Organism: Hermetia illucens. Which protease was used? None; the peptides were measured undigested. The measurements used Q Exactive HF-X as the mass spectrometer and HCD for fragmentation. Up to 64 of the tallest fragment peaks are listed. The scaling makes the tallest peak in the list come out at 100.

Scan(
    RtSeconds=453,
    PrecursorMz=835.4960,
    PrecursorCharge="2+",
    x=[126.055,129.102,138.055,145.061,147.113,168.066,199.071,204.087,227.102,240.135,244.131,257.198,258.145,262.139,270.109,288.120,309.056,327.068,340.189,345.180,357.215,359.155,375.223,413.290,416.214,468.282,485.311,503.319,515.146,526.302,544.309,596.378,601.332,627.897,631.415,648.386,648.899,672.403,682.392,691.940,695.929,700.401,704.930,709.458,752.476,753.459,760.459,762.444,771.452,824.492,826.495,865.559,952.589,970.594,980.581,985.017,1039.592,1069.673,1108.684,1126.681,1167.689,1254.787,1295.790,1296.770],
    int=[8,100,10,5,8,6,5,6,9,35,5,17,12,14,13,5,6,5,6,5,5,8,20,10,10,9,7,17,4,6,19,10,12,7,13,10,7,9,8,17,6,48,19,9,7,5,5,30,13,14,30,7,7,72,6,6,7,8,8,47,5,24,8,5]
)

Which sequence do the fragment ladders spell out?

Precursor m/z 835.4960, charge 2+, neutral mass 1668.977 Da.

y series, C-terminal residue first, counted from water plus a proton (19.018):
y1 147.113: +128.095 = K
y2 262.139: +115.026 = D
y3 375.223: +113.084 = L/I
y4 503.319: +128.096 = K
y5 631.415: +128.096 = K
y6 760.459: +129.044 = E
y8 970.594: +210.135 = a gap (could be L/I + P, in either order)
y9 1069.673: +99.079 = V
y10 1126.681: +57.008 = G
y11 1254.787: +128.106 = K
How far from the last y ion to MH+? 415.20 = an unread stretch

The b ladder begins at 1.007 (a proton) and is read from the N-terminus:
b 288.120: +287.113 = a gap (could be T + W, in either order)
b 416.214: +128.094 = K
b 544.309: +128.095 = K
b 601.332: +57.023 = G
b 700.401: +99.069 = V
b 1039.592: +339.191 = an unread stretch
b 1167.689: +128.097 = K

Partial sequence: [287.113 Da]KKGV[210.135 Da]EKKLDK. Leu and Ile weigh the same, so both are written L.

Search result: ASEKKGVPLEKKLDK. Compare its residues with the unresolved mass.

287.113 = ASE (calculated 287.112)
210.135 = PL (calculated 210.137)
The peptide's calculated mass is 1668.977 Da.

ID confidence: 0.99
Annotation:
147.113 → y_1
262.139 → y_2
375.223 → y_3
503.319 → y_4
631.415 → y_5
760.459 → y_6
970.594 → y_8
1069.673 → y_9
1126.681 → y_10
1254.787 → y_11
627.897 → y_11++
691.940 → y_12++
288.120 → b_3
416.214 → b_4
544.309 → b_5
601.332 → b_6
700.401 → b_7
1039.592 → b_10
1167.689 → b_11
648.386 → b_12++
704.930 → b_13++
762.444 → b_14++
129.102 → y_1-H2O
244.131 → y_2-H2O
357.215 → y_3-H2O
485.311 → y_4-H2O
952.589 → y_8-H2O
1108.684 → y_10-H2O
270.109 → b_3-H2O
526.302 → b_5-H2O
682.392 → b_7-H2O
695.929 → b_13-H2O++
672.403 → a_7
826.495 → parent-H2O++
240.135 → internal EK-H2O
257.198 → internal KK
258.145 → internal EK
340.189 → internal PLE
345.180 → internal SEK
413.290 → internal KKGV
468.282 → internal PLEK
596.378 → internal PLEKK
709.458 → internal PLEKKL